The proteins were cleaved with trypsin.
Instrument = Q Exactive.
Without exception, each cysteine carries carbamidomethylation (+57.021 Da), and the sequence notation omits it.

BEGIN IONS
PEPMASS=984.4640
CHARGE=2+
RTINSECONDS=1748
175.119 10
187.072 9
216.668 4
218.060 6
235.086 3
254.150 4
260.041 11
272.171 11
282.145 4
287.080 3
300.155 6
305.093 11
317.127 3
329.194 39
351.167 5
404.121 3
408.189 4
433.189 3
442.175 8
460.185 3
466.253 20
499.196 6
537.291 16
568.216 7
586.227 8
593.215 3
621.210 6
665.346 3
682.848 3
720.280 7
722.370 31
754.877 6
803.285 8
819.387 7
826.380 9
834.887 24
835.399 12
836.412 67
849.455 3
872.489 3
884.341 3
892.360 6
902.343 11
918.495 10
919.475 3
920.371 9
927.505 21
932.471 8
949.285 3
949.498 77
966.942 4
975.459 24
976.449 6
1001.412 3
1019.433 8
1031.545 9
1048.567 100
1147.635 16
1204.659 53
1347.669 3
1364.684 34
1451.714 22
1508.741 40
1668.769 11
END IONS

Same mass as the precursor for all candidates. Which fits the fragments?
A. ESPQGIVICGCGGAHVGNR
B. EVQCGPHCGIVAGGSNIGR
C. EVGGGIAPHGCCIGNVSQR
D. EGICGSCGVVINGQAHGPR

D; EGICGSCGVVINGQAHGPR. Looking at matched b and y ions, we get 1 for A, 2 for B, 1 for C and 24 for D.

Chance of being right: 0.99
Assigned peaks:
175.119	y1
272.171	y2
329.194	y3
466.253	y4
537.291	y5
665.346	y6
722.370	y7
836.412	y8
949.498	y9
1048.567	y10
1147.635	y11
1204.659	y12
1364.684	y13
682.848	y13++
1451.714	y14
1508.741	y15
754.877	y15++
1668.769	y16
834.887	y16++
187.072	b2
300.155	b3
460.185	b4
920.371	b9
1019.433	b10
819.387	y8-NH3
932.471	y9-NH3
1031.545	y10-NH3
1347.669	y13-NH3
826.380	y16-NH3++
282.145	b3-H2O
442.175	b4-H2O
499.196	b5-H2O
586.227	b6-H2O
803.285	b8-H2O
902.343	b9-H2O
1001.412	b10-H2O
892.360	a9
975.459	precursor-H2O++
218.060	CG internal
287.080	CGS-H2O internal
305.093	CGS internal
317.127	CGV internal